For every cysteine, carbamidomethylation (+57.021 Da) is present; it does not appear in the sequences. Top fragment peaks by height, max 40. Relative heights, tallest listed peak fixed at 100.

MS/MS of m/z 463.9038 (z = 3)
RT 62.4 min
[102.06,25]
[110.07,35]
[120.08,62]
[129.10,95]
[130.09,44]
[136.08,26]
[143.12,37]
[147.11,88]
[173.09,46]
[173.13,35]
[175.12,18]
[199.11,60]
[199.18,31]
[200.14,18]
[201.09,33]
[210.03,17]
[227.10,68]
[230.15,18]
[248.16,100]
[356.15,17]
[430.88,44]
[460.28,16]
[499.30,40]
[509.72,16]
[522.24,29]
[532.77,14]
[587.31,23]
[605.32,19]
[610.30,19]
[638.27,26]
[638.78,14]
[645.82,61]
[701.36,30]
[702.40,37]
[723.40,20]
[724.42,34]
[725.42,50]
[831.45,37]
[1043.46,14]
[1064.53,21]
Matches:
- VPEMEAKIEDTK 0.90
Calculated mass: 1388.6857 Da | Explained intensity: 42% | Cleavages seen: 5 of 11 | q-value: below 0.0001 | Precursor neutral mass: 1388.690 Da | Stretches of unproven order: P2-E3, M4-K7, I8-D10
Peak labels: 248.16 -> y2+ | 129.10 -> y1-H2O+ | 147.11 -> y1+ | 645.82 -> y11++ | 173.09 -> y3-H2O++ | 130.09 -> y1-NH3+ | 430.88 -> y11+++ | 102.06 -> imm(E) | 587.31 -> y5-H2O+ | 1064.53 -> y9+ | 605.32 -> y5+ | 230.15 -> y2-H2O+ | 532.77 -> y9++

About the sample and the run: The biological source of the sample is Mus musculus. Sample details: material: primary hepatocytes; genotype: liver-specific Cluh knockout. Protein digestion was performed with trypsin. The spectra come from Q Exactive, and fragmentation was by HCD.